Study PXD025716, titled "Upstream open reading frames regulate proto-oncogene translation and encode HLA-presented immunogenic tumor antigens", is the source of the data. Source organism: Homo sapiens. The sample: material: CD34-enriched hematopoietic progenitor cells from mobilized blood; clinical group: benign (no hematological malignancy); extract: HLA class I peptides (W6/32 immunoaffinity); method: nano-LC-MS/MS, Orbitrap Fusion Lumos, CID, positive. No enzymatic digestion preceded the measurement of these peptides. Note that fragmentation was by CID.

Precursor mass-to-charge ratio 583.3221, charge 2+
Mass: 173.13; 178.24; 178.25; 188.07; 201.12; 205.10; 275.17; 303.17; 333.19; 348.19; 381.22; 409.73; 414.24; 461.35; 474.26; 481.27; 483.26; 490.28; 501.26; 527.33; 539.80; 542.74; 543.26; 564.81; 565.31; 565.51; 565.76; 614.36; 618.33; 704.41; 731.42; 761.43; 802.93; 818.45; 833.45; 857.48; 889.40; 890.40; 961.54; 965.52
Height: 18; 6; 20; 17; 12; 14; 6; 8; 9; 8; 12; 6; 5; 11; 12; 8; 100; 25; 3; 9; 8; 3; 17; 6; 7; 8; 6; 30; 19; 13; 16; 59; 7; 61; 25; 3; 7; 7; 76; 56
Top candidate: SLFSLREKW (99%)
PTMs: none
Formula: C55H84N14O14
Precursor error: +0.4 ppm
Precursor neutral mass: 1164.630 Da
Order not fixed by the main ion series: none
Ions assigned: [(205.10, "y1"), (333.19, "y2"), (618.33, "y4"), (731.42, "y5"), (818.45, "y6"), (409.73, "y6(2+)"), (965.52, "y7"), (483.26, "y7(2+)"), (539.80, "y8(2+)"), (201.12, "b2"), (348.19, "b3"), (704.41, "b6"), (833.45, "b7"), (961.54, "b8"), (481.27, "b8(2+)"), (474.26, "y7-H2O(2+)"), (173.13, "a2"), (414.24, "internal REK"), (527.33, "internal LREK")]